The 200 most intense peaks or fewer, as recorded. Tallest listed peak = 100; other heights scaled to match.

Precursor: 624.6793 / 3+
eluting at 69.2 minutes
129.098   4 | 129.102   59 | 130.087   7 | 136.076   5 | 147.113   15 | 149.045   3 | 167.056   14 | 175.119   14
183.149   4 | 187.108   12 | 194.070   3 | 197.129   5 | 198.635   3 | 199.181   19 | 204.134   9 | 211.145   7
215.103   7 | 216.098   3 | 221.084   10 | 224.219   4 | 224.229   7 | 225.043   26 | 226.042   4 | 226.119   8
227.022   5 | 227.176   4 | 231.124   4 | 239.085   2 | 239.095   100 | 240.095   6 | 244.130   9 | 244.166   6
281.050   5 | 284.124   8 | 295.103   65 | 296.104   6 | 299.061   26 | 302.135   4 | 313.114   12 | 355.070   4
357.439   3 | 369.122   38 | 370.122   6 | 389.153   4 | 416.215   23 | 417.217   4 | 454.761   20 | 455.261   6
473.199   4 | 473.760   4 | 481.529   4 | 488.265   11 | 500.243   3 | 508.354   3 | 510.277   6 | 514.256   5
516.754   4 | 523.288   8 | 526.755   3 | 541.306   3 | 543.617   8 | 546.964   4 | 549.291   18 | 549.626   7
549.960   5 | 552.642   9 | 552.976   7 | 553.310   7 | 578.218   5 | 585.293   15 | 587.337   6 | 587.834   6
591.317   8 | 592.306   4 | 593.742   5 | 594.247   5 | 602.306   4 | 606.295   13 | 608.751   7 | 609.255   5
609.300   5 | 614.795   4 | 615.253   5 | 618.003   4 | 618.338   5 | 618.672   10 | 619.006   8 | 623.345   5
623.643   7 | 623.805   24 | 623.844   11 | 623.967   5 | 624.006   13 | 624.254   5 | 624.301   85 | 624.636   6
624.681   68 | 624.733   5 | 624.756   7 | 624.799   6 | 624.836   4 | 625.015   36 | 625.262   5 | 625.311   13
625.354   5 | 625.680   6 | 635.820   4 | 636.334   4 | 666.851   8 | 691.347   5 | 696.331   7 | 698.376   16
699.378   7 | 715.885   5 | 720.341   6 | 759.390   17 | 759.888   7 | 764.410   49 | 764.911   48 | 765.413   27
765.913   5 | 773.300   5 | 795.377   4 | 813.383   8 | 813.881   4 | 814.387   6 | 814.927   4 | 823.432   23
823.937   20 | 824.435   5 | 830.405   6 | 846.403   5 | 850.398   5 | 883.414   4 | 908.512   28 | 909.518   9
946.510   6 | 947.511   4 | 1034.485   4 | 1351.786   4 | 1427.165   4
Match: LIKNDDKHPLIAAMHR
Probability: 0.99
Other contenders: none
Modifications: none | Calculated mass: 1871.0200 Da | Error: -2.1 ppm | Share of listed intensity explained: 24% | Taxon: Drosophila melanogaster
Fragment matches: 175.119 y1, 199.181 a2, 227.176 b2, 454.761 y8++, 455.261 y8++ isotope, 473.760 b8-H2O++, 514.256 y4, 523.288 y9++, 549.291 y14+++, 549.626 y14+++ isotope, 549.960 y14+++ 2nd isotope, 585.293 y5, 587.337 y10++, 587.834 y10++ isotope, 618.672 precursor-H2O+++, 619.006 precursor-H2O+++ isotope, 624.681 precursor+++, 636.334 y11-NH3++, 698.376 y6, 699.378 y6 isotope, 759.390 y13++, 759.888 y13++ isotope, 814.927 y14-NH3++, 823.432 y14++, 823.937 y14++ isotope, 824.435 y14++ 2nd isotope, 908.512 y8, 909.518 y8 isotope, 946.510 b8-H2O, 947.511 b8-H2O isotope

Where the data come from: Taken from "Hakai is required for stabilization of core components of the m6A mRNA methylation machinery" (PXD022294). Species of origin: Drosophila melanogaster. Recorded for this sample: strain: S2R+; material: cells; genotype: control knockdown (lacZ dsRNA). Proteins were digested with trypsin. Fragmentation by HCD; spectra measured on Q Exactive Plus.